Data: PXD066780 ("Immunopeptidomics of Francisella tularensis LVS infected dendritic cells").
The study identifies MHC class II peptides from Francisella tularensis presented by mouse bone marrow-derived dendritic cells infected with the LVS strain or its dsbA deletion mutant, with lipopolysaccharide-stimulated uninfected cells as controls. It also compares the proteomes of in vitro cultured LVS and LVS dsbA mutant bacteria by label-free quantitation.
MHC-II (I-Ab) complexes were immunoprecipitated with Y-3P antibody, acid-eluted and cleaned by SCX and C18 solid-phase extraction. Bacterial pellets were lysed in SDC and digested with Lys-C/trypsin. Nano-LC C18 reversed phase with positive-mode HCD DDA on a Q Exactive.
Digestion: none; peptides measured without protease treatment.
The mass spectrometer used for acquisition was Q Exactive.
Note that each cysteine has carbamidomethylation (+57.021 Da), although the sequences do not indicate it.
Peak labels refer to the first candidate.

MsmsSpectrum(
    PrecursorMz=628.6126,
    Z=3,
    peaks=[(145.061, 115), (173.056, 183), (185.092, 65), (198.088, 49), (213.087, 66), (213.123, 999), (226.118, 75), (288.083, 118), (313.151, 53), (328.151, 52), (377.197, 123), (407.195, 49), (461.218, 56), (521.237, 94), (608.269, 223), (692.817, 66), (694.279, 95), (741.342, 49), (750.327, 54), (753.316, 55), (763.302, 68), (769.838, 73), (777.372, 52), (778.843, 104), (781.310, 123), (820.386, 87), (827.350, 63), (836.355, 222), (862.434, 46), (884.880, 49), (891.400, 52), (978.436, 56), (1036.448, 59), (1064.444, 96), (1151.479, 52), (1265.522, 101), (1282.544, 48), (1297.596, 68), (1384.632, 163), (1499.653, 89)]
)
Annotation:
* 213.123 = y2 +PP
* 328.151 = y3 +D
* 820.386 = y7
* 173.056 = b2 +DG
* 288.083 = b3 +D
* 694.279 = b6 +SYR
* 781.310 = b7 +S
* 1064.444 = b9 +PW
* 1151.479 = b10 +S
* 1265.522 = b11 +N
* 778.843 = b13^2+ +KY
* 836.355 = b14^2+ +D
* 884.880 = b15^2+ +P
* 763.302 = b7-H2O
* 769.838 = b13-H2O^2+
* 827.350 = b14-H2O^2+
* 145.061 = a2
* 753.316 = a7
* 1036.448 = a9
* 185.092 = internal SP
* 213.087 = internal DP
* 407.195 = internal KYD
* 521.237 = internal NKYD
Proposed sequence: DGDSYRSPWSNKYDPP (99%)
Modifications: none
Calculated monoisotopic mass: 1882.8122 Da
Precursor error: +2.0 ppm
Intensity explained: 69%
Residues whose order the peaks leave open: D1-G2, S4-R6, P8-W9, K12-Y13